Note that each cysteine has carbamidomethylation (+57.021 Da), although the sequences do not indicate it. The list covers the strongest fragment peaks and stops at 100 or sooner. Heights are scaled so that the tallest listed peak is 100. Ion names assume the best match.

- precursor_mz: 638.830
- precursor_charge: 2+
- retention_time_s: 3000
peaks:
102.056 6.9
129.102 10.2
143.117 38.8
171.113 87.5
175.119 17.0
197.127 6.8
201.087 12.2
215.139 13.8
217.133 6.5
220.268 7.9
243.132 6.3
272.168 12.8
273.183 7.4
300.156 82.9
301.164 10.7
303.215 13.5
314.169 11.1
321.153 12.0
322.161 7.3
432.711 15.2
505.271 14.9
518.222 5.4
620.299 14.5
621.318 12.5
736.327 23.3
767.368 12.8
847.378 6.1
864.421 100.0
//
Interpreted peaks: {"303.215": "y_2 +RK", "505.271": "y_4 +SD", "620.299": "y_5 +D", "767.368": "y_6 +F", "864.421": "y_7 +P", "432.711": "y_7^2", "171.113": "b_2 +VA", "300.156": "b_3 +E", "129.102": "y_1-18", "143.117": "a_2", "201.087": "AE internal", "215.139": "EL-28 internal", "243.132": "EL internal", "314.169": "AEL internal", "102.056": "imm. E"}
Best candidate: VAELPFDSDRK [confident, 99%]
Intensity explained: 76%
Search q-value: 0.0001
Source protein: P-type Ca(2+) transporter (SP_1551, A0A0H2UQU8)
Location: 436-446
Measured neutral mass: 1275.645 Da

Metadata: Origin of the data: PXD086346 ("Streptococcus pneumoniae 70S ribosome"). Species of origin: Streptococcus pneumoniae TIGR4. Sample conditions: strain: TIGR4; material: purified 70S ribosome; genotype: wild type; extract: in-gel trypsin digest, three gel slices. Protease for the digest: trypsin. Measurements were performed with Q Exactive HF as the instrument.